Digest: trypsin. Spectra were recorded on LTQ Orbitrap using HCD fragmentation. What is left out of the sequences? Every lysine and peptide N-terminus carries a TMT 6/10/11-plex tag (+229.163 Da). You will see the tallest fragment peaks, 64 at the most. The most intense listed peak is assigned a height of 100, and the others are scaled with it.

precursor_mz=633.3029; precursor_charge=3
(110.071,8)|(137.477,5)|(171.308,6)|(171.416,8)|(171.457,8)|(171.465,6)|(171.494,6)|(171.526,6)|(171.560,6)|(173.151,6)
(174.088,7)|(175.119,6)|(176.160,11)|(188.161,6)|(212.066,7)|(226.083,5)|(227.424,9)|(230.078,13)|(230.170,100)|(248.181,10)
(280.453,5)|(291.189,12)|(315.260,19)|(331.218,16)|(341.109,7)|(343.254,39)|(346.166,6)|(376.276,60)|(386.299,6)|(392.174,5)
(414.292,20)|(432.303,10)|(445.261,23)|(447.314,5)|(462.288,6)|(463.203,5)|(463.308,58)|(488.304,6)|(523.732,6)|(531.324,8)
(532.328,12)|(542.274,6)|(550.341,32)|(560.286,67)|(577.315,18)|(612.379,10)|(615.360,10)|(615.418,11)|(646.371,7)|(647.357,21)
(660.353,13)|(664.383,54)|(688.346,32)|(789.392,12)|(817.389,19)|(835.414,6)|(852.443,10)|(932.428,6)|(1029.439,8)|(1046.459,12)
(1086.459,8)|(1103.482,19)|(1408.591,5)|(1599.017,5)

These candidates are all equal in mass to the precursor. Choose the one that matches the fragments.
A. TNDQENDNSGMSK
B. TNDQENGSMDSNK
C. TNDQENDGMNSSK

Candidate C: TNDQENDGMNSSK.

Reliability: 99%
Identified fragments:
y1	376.276
y2	463.308
y3	550.341
y4	664.383
y6	852.443
b1	331.218
b2	445.261
b3	560.286
b4	688.346
b5	817.389
b7	1046.459
b8	1103.482
y3-H2O	532.328
y4-H2O	646.371
y4-NH3	647.357
y6-NH3	835.414
b3-H2O	542.274
b7-NH3	1029.439
b8-NH3	1086.459
a4	660.353
a5	789.392
internal ND	230.078
whole tag	230.170